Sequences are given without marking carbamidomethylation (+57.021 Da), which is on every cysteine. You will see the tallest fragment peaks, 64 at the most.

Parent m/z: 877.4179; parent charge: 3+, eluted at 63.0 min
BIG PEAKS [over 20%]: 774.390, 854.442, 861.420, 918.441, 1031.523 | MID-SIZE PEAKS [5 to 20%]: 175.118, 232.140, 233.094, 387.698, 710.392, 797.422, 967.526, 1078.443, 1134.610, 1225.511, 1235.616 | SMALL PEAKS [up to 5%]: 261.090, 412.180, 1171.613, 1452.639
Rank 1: EMYDKPANEFVAGFIGSPAM(+15.99)NLGR
Match confidence: probable, 90%
Next best: nothing close
Elemental formula: C116H176N30O36S2
Precursor mass error: +0.5 ppm
Share of listed intensity explained: 98%
Bond coverage: 11 of 23
Precursor neutral mass: 2629.232 Da
Explained peaks:
175.118: y1
232.140: y2
774.390: y7
387.698: y7++
861.420: y8
918.441: y9
1031.523: y10
1235.616: y12
261.090: b2
1078.443: b9
1225.511: b10
1452.639: b13
710.392: y7-CH4SO
797.422: y8-CH4SO
854.442: y9-CH4SO
967.526: y10-CH4SO
1171.613: y12-CH4SO
233.094: a2
412.180: internal-PANE

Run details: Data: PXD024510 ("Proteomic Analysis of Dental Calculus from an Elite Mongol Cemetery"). Shotgun palaeoproteomics of ancient human dental calculus from Mongol-era elite individuals in permafrost burials was used to detect dietary proteins, especially milk proteins from yak, horse, cattle and sheep/goat. Calculus from 11 adult individuals was analysed, one run per individual, with no experimental groups. Recorded for this sample: organism: Homo sapiens; material: dental calculus (archaeological); extract: SP3 protein extraction, trypsin digest. Digestion was done with trypsin.